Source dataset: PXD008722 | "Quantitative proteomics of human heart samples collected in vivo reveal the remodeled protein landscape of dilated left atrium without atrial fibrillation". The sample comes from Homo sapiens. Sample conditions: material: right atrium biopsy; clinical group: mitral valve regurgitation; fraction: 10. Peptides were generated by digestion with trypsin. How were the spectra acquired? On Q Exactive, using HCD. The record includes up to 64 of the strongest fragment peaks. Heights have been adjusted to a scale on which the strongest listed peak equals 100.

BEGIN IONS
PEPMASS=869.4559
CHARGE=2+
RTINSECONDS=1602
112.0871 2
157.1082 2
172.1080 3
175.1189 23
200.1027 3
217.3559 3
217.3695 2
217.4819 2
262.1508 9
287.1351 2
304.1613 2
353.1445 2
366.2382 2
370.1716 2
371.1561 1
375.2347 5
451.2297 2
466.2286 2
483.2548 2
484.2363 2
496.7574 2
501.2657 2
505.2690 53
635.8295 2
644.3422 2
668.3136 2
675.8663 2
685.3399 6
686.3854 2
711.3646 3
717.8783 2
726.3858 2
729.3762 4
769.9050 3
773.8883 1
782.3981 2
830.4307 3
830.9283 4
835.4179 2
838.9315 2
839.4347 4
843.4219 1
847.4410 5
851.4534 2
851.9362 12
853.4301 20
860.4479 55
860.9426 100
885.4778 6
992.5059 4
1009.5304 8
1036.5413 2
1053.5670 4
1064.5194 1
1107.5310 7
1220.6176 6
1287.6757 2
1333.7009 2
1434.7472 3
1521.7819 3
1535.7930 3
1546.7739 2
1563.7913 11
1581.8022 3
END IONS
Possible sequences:
* QASTLIDRPAPHFER - almost certain
Mods: none
Molecular formula: C76H120N24O23
Precursor error: +0.8 ppm
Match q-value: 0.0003
Order not fixed by the main ion series: Q1-A2, I6-D7, P9-A10, P11-H12
Annotation: R-NH3 immonium = 112.0871; y1-H2O = 157.1082; a2 = 172.1080; y1 = 175.1189; b2 = 200.1027; b3 = 287.1351; y2 = 304.1613; b4-H2O = 370.1716; b4-NH3 = 371.1561; y3 = 451.2297; b5-H2O = 483.2548; b5-NH3 = 484.2363; y8-NH3²⁺ = 496.7574; b5 = 501.2657; y8²⁺ = 505.2690; b12-NH3²⁺ = 635.8295; b12²⁺ = 644.3422; y5-NH3 = 668.3136; y11²⁺ = 675.8663; y5 = 685.3399; b7-H2O = 711.3646; b13²⁺ = 717.8783; y12²⁺ = 726.3858; b7 = 729.3762; y13²⁺ = 769.9050; b14-NH3²⁺ = 773.8883; b14²⁺ = 782.3981; y7-H2O = 835.4179; y7 = 853.4301; p-H2O²⁺ = 860.4479; p-NH3²⁺ = 860.9426; b8 = 885.4778; y8-NH3 = 992.5059; y8 = 1009.5304; b10-NH3 = 1036.5413; b10 = 1053.5670; y9-NH3 = 1107.5310; y10-NH3 = 1220.6176; b12 = 1287.6757; y11-NH3 = 1333.7009; b13 = 1434.7472; y13-NH3 = 1521.7819; a14 = 1535.7930; b14-NH3 = 1546.7739; b14 = 1563.7913